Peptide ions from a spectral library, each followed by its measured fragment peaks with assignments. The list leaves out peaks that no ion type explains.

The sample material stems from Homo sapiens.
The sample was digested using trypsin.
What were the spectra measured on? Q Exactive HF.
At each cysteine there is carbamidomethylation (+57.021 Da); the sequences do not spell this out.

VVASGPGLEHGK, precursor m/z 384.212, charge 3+
110.07 [428] (imm(H)) / 127.09 [227] (internal-GP-CO) / 129.10 [415] (y1-H2O) / 130.09 [126] (y1-NH3) / 147.11 [113] (y1) / 155.08 [110] (internal-GP) / 171.15 [1000] (a2) / 199.14 [247] (b2)
204.13 [136] (y2) / 341.19 [447] (y3) / 369.20 [635] (y7 2+) / 397.71 [297] (y8 2+) / 441.23 [125] (y9 2+) / 452.22 [61] (y4-H2O) / 470.24 [123] (y4) / 583.32 [85] (y5)
640.34 [475] (y6) / 737.39 [85] (y7) / 794.41 [92] (y8) / 881.45 [102] (y9)
Chance of being right: 99%

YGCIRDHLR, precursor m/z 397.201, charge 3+
110.07 [161] (imm(H)) / 136.08 [1000] (imm(Y)) / 175.12 [235] (y1) / 288.20 [65] (y2) / 425.26 [195] (y3) / 485.26 [60] (y7 2+) / 513.77 [555] (y8 2+)
Chance of being right: 99%